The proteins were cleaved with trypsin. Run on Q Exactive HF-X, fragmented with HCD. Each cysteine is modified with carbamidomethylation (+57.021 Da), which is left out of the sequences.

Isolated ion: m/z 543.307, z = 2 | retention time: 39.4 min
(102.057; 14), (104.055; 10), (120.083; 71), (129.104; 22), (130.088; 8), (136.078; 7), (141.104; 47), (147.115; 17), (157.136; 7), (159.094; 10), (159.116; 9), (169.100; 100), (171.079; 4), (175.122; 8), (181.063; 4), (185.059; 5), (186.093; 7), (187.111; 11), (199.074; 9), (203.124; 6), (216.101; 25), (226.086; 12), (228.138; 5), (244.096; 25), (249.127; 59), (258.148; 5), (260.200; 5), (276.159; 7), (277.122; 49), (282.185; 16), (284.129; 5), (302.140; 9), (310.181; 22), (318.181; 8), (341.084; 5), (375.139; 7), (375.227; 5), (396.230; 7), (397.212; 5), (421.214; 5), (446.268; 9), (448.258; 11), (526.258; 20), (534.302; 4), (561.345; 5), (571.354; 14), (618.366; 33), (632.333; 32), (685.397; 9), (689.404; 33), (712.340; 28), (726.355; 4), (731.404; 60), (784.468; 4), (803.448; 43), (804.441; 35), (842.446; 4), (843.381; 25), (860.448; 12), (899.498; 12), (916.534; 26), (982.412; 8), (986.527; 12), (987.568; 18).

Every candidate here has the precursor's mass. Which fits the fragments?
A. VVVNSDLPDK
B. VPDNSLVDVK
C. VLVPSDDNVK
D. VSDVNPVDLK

D fits best. Matched b and y ions by option: 2 for A, 2 for B, 3 for C and 10 for D.

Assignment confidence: good, 90%
Fragment matches:
- b2-H2O, 169.100
- y1-H2O, 129.104
- y1, 147.115
- y5, 571.354
- y9, 986.527
- y8, 899.498
- b2, 187.111
- b3, 302.140
- a2, 159.116
- y6, 685.397
- y1-NH3, 130.088
- y2, 260.200
- b3-H2O, 284.129
- y3, 375.227
- y7, 784.468
- prec-H2O^2, 534.302
Another precursor seems to contribute: NEMWSEYK, charge 2, m/z 543.74; its peaks: b2 244.096, y2 310.181, b3 375.139, y4 526.258, y5 712.340, y6 843.381